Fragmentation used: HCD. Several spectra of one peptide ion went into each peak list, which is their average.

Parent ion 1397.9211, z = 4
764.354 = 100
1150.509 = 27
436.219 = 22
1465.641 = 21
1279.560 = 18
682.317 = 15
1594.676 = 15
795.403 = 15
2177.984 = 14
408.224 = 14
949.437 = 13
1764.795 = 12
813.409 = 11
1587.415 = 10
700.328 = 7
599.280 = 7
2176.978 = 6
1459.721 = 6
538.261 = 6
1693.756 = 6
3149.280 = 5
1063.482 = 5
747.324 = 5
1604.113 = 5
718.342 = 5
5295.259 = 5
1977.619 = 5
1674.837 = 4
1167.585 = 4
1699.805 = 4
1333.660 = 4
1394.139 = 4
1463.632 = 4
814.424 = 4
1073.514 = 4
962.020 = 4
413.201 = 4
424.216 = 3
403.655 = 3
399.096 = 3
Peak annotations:
764.354	y6
1150.509	y10
436.219	b4-H2O
1465.641	y12
1279.560	y11
1594.676	y13
2177.984	y19 M+1
949.437	y8
1764.795	y15
813.409	b7-H2O
700.328	b6-H2O
599.280	b5-H2O
2176.978	y19
538.261	y4
1693.756	y14
1063.482	y9
747.324	y6-NH3
718.342	b6
814.424	b7-H2O M+1
413.201	internal PSDI
424.216	y3
Candidates, best first:
1. EPQVYTLPPSREEM(ox)TKNQVSLTC(cam)LVKGFYPSDIAVEWESNGQPENNYK (70%)
2. EPQVYTLP(ox)PSREEMTKNQVSLTC(cam)LVKGFYPSDIAVEWESNGQPENNYK (5%)
3. EPQVYTLPP(ox)SREEMTKNQVSLTC(cam)LVKGFYPSDIAVEWESNGQPENNYK (5%)
The site of the modification is ambiguous.